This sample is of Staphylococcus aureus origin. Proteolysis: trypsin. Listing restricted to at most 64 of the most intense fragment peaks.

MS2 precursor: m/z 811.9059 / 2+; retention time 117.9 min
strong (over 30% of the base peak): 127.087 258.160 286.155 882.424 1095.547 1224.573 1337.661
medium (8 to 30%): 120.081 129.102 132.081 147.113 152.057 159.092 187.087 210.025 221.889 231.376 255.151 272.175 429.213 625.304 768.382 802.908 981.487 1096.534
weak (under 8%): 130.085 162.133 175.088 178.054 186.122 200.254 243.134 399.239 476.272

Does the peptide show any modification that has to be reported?
The answer is no.

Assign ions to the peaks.
y_1 (147.11), y_4 (476.27), y_6 (768.38), y_7 (882.42), y_8 (981.49), y_9 (1095.55), y_10 (1224.57), y_11 (1337.66), b_2 (286.16), b_3 (399.24), y_1-H2O (129.10), y_1-NH3 (130.09), b_5-NH3 (625.30), a_2 (258.16), p-H2O++ (802.91), int(IE) (243.13), int(WIE) (429.21), immonium W (159.09)

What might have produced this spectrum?
VWIENVNYEDTIK
How sure: high

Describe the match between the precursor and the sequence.
A theoretical m/z of 811.9067 puts the error at -0.9 ppm.

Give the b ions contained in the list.
b2 and b3.

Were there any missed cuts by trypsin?
Count: 0.